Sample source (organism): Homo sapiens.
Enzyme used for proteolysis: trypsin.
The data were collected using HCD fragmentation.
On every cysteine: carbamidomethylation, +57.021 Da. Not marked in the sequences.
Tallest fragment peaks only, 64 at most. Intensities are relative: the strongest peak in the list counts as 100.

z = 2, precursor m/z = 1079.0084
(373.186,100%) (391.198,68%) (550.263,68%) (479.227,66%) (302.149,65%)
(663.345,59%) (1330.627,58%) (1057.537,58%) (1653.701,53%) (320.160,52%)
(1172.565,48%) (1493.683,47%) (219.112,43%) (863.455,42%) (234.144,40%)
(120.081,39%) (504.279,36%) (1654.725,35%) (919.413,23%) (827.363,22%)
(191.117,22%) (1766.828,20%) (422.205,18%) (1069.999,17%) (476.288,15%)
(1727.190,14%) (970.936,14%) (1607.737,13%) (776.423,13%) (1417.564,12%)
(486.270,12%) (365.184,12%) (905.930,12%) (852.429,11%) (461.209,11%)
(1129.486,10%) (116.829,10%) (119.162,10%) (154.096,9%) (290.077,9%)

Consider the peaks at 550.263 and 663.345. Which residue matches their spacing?
The residue mass of leucine or isoleucine (L/I) is 113.084, which matches the gap of 113.082.

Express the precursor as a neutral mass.
2156.002 Da, which is the difference m/z − 1.00728 multiplied by 2.

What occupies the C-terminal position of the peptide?
K = lysine.

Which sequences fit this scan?
AFTALCYSADGHSILAGGMSK
Confidence in the match: confident, 99%
Other candidates: -

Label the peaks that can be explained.
Imm-F (120.081); a2 (191.117); b2 (219.112); y2 (234.144); b3-H2O (302.149); b3 (320.160); y3 (365.184); b4-H2O (373.186); b4 (391.198); y4 (422.205); y5-H2O (461.209); a5 (476.288); y5 (479.227); b5-H2O (486.270); b5 (504.279); y6 (550.263); y7 (663.345); y8 (776.423); b7 (827.363); y9 (863.455); y11 (1057.537); p-H2O 2+ (1069.999); y12 (1172.565); y14 (1330.627); y15 (1493.683); b15 (1607.737); y17 (1766.828)